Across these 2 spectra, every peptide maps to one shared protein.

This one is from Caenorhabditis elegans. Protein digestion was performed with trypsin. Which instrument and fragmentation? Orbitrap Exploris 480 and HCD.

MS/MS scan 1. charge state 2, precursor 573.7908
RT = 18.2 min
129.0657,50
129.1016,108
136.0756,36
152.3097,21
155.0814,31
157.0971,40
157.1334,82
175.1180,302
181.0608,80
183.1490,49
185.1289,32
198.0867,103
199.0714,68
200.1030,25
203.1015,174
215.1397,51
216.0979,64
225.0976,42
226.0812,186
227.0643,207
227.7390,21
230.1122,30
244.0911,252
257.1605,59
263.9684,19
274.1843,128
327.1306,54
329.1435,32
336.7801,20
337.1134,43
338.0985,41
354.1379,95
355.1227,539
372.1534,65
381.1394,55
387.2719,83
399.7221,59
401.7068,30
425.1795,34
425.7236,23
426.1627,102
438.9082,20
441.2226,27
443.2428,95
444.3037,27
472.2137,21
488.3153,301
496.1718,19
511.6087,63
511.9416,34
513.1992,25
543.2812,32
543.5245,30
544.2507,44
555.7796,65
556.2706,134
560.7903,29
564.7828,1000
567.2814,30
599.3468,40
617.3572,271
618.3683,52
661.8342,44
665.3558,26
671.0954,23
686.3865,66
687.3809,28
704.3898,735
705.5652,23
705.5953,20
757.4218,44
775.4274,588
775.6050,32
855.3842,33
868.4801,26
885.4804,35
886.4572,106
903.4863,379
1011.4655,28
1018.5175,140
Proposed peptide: QDQASETLVR
Certainty: near certain
Also possible: none found
Matched peaks:
y1 +R 175.12
y2 +V 274.18
y3 +L 387.27
y4 +T 488.32
y5 +E 617.36
y6 +S 704.39
y7 +A 775.43
y8 +Q 903.49
y9 +D 1018.52
b2 +QD 244.09
b3 +Q 372.15
y2-NH3 257.16
y5-H2O 599.35
y6-H2O 686.39
y7-H2O 757.42
y8-H2O 885.48
y8-NH3 886.46
y8-H2O++ 443.24
b2-H2O 226.08
b2-NH3 227.06
b3-H2O 354.14
b3-NH3 355.12
b4-H2O 425.18
b4-NH3 426.16
b8-H2O 855.38
a2 216.10
prec-H2O++ 564.78
internal-QA 200.10
internal-TL 215.14

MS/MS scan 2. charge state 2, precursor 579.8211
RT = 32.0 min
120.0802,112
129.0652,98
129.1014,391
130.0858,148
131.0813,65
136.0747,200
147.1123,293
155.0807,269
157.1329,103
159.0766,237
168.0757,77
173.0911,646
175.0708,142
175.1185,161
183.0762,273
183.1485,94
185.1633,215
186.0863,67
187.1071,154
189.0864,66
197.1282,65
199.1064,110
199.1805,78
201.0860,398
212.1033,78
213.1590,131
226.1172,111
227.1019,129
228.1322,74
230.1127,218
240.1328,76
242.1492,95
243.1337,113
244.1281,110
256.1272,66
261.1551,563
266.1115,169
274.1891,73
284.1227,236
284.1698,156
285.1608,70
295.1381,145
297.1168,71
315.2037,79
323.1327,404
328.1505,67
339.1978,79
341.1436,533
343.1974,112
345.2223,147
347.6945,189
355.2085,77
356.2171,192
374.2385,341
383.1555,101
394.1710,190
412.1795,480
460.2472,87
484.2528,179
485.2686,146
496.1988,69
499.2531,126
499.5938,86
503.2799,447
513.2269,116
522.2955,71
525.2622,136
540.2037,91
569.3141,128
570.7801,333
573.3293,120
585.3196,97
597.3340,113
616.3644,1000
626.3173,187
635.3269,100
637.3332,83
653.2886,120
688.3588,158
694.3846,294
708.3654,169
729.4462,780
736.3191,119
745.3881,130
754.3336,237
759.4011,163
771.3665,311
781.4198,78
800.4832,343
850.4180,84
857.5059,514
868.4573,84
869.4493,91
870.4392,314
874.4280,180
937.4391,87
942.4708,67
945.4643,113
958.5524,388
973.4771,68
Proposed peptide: EATGAIIEINK
Certainty: near certain
Also possible: none found
Matched peaks:
y1 +K 147.11
y2 +N 261.16
y3 +I 374.24
y4 +E 503.28
y5 +I 616.36
y6 +I 729.45
y7 +A 800.48
y8 +G 857.51
y9 +T 958.55
b2 +EA 201.09
y1-H2O 129.10
y1-NH3 130.09
y2-NH3 244.13
y4-H2O 485.27
b2-H2O 183.08
b3-H2O 284.12
b4-H2O 341.14
b5-H2O 412.18
b6-H2O 525.26
a2 173.09
internal-GA 129.07
internal-TG-CO 131.08
internal-TG 159.08
internal-ATG-H2O 212.10
internal-IN 228.13
internal-ATG 230.11
internal-GAI 242.15
internal-IE 243.13
internal-TGAI 343.20
internal-IIE 356.22

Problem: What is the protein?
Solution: Ankyrin repeat and KH domain-containing protein mask-1 (mask-1, Q21920).